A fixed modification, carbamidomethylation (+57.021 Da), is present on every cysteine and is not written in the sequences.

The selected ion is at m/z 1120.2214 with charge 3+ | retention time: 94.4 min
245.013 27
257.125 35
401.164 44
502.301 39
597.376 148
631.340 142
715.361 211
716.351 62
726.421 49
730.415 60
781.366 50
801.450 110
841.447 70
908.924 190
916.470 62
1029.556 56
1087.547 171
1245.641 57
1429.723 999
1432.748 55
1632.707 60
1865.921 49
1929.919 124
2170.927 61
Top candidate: REVLVEDM(+15.99)VSQEEAQGLPSSELDAVENQLK
Assignment confidence: fairly confident
Modifications: oxidation on M8; Calculated monoisotopic mass: 3357.6246 Da; Error: +5.3 ppm; Intensity explained: 90%; Bond coverage: 14 of 29; Taxon: Homo sapiens; Order not shown by the fragments: R1-V5, M8-V9, S10-E12, E13-G16, P18-S19, S20-E21, N27-K30
Annotated peaks:
257.125 → int. AQG
502.301 → y(4)
597.376 → b(5)
631.340 → y(5)
715.361 → y(13)^2
716.351 → b(12)^2
726.421 → b(6)
730.415 → y(6)
801.450 → y(7)
841.447 → b(7)
908.924 → b(16)^2
916.470 → y(8)
1029.556 → y(9)
1087.547 → b(9)
1245.641 → y(11)
1429.723 → y(13)
1865.921 → b(17)-CH4SO
1929.919 → b(17)

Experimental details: Sample species: Homo sapiens. Peptides were generated by digestion with trypsin. Fragment ions were generated by HCD.